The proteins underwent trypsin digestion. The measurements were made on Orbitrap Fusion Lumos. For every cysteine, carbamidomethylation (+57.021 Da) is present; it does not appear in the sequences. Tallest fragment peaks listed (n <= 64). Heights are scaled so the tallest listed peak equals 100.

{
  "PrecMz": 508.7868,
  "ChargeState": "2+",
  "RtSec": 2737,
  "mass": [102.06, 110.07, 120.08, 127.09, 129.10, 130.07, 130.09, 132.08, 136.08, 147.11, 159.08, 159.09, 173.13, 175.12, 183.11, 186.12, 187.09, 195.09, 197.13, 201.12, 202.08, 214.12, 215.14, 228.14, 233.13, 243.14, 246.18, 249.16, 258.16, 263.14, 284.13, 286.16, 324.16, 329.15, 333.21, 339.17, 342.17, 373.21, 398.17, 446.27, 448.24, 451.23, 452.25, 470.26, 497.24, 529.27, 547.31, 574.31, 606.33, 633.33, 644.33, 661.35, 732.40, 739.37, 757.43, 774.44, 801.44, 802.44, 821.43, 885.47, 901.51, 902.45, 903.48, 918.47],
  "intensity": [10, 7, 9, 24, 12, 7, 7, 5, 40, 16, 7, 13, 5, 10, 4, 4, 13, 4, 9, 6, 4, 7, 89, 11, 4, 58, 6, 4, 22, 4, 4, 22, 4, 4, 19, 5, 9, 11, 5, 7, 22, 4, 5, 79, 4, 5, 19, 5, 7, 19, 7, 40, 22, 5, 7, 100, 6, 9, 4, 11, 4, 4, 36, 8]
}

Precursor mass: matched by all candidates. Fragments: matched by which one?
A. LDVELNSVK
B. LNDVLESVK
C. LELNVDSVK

Candidate C, LELNVDSVK.

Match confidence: very strong, 99%
Fragment ions:
774.44 → y7
215.14 → a2
470.26 → b4
243.14 → b2
661.35 → y6
903.48 → y8
448.24 → y4
333.21 → y3
547.31 → y5
147.11 → y1
129.10 → y1-H2O
228.14 → internal-LN
885.47 → y8-H2O
102.06 → Imm-E
130.09 → y1-NH3
214.12 → internal-NV
644.33 → y6-NH3
246.18 → y2
186.12 → internal-NV-CO
329.15 → internal-NVD
Looks chimeric with: VWVYPPEK [z=2] - b2 286.16, y3 373.21, y5 633.33, y6 732.40, y7 918.47